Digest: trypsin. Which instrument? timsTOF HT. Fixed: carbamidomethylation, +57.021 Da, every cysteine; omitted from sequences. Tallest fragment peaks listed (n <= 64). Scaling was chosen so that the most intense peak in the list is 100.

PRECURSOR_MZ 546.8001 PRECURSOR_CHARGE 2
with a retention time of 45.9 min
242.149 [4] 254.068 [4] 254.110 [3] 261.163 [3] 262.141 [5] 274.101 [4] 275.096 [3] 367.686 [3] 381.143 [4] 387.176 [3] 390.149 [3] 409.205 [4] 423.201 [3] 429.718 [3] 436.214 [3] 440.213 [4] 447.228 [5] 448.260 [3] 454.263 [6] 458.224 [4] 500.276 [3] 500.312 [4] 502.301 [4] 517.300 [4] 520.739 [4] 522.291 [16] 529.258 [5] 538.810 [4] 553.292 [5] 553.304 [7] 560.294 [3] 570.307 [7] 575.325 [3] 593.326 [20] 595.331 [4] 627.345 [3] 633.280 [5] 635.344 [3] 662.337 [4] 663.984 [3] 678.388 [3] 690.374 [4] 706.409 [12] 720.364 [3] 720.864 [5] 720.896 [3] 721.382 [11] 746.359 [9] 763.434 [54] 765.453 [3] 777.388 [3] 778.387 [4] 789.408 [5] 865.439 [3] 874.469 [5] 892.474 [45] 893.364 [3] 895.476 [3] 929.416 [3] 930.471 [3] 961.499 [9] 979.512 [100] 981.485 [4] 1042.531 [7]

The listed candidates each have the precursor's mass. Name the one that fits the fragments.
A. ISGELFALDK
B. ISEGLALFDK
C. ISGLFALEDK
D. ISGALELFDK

Option B: ISEGLALFDK. The b and y ion matches total 6 for A, 9 for B, 3 for C and 5 for D.

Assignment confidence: almost certain, 99%
Peak annotations: 242.149 -> GLA internal; 262.141 -> y2; 274.101 -> SEG internal; 409.205 -> y3; 500.276 -> b5; 522.291 -> y4; 553.304 -> b6-H2O; 575.325 -> y5-H2O; 593.326 -> y5; 706.409 -> y6; 763.434 -> y7; 874.469 -> y8-H2O; 892.474 -> y8; 961.499 -> y9-H2O; 979.512 -> y9